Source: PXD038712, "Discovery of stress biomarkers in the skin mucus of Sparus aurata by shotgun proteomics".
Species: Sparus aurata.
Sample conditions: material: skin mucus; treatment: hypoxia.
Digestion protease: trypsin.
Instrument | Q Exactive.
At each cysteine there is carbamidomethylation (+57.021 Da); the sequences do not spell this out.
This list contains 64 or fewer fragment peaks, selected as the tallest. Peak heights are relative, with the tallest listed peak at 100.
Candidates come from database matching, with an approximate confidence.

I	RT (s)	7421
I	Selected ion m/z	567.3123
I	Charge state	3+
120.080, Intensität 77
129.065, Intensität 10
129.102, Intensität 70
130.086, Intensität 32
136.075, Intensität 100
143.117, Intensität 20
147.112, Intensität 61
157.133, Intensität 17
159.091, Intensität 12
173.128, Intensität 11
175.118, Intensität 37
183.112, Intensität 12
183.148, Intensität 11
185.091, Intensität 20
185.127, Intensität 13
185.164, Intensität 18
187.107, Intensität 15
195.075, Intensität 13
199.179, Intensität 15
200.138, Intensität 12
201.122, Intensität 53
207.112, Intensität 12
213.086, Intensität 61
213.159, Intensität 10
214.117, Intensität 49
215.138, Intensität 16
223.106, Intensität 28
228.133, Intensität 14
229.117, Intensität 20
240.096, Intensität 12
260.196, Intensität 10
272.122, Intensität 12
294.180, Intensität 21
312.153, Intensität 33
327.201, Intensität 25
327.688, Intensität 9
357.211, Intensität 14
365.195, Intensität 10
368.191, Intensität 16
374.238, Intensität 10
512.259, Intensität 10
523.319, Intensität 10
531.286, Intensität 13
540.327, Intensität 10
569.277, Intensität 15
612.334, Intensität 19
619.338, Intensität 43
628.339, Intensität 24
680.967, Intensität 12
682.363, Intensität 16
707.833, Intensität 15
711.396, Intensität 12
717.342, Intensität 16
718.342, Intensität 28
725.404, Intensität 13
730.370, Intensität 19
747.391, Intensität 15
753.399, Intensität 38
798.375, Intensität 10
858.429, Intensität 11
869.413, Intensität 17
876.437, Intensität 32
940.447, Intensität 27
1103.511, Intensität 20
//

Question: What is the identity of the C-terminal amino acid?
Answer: The residue is lysine (K).

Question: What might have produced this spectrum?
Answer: VNIIGDVIEQGSTNLK - secure

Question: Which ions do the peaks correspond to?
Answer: 147.112 y1, 260.196 y2, 374.238 y3, 619.338 y6, 747.391 y7, 876.437 y8, 214.117 b2, 327.201 b3, 612.334 b6, 711.396 b7, 129.102 y1-H2O, 130.086 y1-NH3, 357.211 y3-NH3, 730.370 y7-NH3, 365.195 y7-H2O²⁺, 858.429 y8-H2O, 272.122 int(GDV)
Looks chimeric with: GFGHIGIAVPDVYAACDTFKK/4 at m/z 567.29, with 512.259 b5, 523.319 y4, 569.277 b6, 682.363 b7, 753.399 b8, 798.375 y6, 869.413 y7, 940.447 y8, 1103.511 y9